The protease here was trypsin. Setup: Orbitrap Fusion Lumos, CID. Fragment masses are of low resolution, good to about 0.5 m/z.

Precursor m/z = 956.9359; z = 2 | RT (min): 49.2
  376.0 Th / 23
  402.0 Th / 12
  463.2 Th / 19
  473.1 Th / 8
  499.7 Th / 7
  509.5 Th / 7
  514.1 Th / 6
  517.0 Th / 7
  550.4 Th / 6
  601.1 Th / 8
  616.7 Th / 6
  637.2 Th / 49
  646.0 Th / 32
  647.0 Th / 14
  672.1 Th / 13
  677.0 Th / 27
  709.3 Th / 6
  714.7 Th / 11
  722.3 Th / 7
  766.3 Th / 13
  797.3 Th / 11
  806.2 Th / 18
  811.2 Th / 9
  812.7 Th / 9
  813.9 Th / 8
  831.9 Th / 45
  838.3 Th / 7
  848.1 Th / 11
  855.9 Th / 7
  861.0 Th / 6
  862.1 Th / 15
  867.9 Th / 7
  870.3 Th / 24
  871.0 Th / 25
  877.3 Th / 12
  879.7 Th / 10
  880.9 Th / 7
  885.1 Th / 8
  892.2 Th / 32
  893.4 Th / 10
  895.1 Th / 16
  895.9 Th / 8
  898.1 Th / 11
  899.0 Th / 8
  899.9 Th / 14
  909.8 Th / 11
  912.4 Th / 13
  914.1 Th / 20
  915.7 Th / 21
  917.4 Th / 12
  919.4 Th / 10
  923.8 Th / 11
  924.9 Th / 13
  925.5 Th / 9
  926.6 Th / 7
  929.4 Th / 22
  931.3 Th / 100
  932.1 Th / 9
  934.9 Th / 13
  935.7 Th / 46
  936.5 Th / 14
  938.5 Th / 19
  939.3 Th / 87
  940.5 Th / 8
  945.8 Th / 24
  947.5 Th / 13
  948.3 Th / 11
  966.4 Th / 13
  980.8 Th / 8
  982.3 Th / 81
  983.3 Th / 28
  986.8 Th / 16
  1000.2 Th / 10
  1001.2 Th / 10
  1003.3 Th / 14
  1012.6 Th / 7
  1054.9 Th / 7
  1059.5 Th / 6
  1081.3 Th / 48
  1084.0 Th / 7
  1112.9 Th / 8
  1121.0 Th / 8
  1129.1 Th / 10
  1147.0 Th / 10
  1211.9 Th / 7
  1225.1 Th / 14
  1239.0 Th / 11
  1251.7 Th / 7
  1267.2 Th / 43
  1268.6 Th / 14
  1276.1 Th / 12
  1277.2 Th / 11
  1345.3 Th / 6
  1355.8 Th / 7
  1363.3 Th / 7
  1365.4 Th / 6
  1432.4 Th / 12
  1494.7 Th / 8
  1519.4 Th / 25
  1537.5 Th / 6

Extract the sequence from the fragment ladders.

The precursor m/z of 956.9359 at charge 2+ translates to a neutral mass of 1911.857 Da.

y ladder as read from the C-terminus, with water plus a proton (19.018) as the base:
y1 376.0: +357.0 = K(+229.16)
y2 463.2: +87.2 = S
y3 550.4: +87.2 = S
y4 637.2: +86.8 = S
y5 766.3: +129.1 = E
y6 895.1: +128.8 = E
y7 982.3: +87.2 = S
y8 1081.3: +99.0 = V
y ion 1267.2: +185.9 = possibly W, or A + D, or E + G, or S + V
From: last y ion; to: whole peptide (MH+); difference: 645.7 = a gap of unknown composition

With a proton (1.007) as the starting point, the b ladder from the N-terminus reads:
b ion 517.0: +516.0 = a gap of unknown composition
b ion 646.0: +129.0 = E
b ion 831.9: +185.9 = possibly W, or A + D, or E + G, or S + V
b ion 931.3: +99.4 = V
b ion 1276.1: +344.8 = a gap of unknown composition
b ion 1363.3: +87.2 = S
b ion 1537.5: +174.2 = possibly A + C, or S + S
The last b ion falls 357.4 short of MH+ minus water, which corresponds to K(+229.16)

From these steps alone: {516.0}E{185.9}VSEESSSK(tmt).

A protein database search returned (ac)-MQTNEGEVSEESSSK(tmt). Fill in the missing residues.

516.0 Da is (ac)-MQTN, whose residues add up to 516.200.
185.9 Da is GE, whose residues add up to 186.064.
Whole peptide: calculated 1911.857 Da, measured 1911.857.

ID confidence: 99%
Peaks accounted for: 931.3 -> b8 | 982.3 -> y7 | 637.2 -> y4 | 1081.3 -> y8 | 831.9 -> b7 | 1267.2 -> y10 | 646.0 -> b5 | 983.3 -> y7 M+1 | 1519.4 -> b14-H2O | 870.3 -> y14 2+ | 376.0 -> y1 | 914.1 -> b8-NH3 | 463.2 -> y2 | 806.2 -> y13 2+ | 895.1 -> y6 | 647.0 -> b5 M+1 | 766.3 -> y5 | 1276.1 -> b11 | 1432.4 -> b13-H2O | 877.3 -> y6-H2O | 1277.2 -> b11 M+1 | 1001.2 -> b9-NH3 | 1000.2 -> b9-H2O | 1129.1 -> b10-H2O | 932.1 -> b8 M+1 | 895.9 -> y6 M+1 | 1363.3 -> b12 | 517.0 -> b4 | 1537.5 -> b14 | 550.4 -> y3 | 1345.3 -> b12-H2O